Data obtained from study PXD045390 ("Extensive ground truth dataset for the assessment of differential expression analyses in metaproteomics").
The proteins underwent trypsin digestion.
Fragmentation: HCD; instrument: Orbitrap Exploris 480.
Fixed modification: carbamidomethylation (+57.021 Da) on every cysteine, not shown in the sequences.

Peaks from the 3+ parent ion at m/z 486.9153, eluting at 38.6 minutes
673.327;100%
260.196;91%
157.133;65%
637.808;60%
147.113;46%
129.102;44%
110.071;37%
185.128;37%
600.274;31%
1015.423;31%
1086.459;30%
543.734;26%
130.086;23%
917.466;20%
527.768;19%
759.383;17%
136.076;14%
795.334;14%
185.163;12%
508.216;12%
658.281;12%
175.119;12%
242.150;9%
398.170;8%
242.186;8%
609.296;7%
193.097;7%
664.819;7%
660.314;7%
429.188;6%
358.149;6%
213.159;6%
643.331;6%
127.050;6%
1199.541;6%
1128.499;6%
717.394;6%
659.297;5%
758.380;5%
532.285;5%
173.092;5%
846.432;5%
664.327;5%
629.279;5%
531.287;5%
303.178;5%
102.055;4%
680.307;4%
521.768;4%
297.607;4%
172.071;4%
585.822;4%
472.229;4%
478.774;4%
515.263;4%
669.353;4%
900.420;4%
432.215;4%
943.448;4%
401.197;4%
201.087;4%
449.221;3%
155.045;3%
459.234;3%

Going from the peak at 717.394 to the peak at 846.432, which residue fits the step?
Measured gap 129.038 versus residue mass 129.043: a match to glutamate (E).

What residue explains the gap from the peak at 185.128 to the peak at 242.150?
The gap is 57.022, which matches glycine (G), residue mass 57.021.

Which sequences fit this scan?
IAGYHAERGEDLK (prob. 99%)

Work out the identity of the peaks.
y1 (147.113); y2 (260.196); y6 (717.394); y7 (846.432); y8 (917.466); y8^2 (459.234); y9^2 (527.768); y10^2 (609.296); y11^2 (637.808); y12^2 (673.327); y12^3 (449.221); b2 (185.128); b3 (242.150); b11 (1199.541); b11^2 (600.274); y1-H2O (129.102); y1-NH3 (130.086); y2-H2O (242.186); y12-H2O^2 (664.327); y12-NH3^2 (664.819); a2 (157.133); internal-AE-CO (173.092); internal-AE (201.087); internal-GYH (358.149); internal-AGYH (429.188); imm. E (102.055); imm. H (110.071); imm. Y (136.076)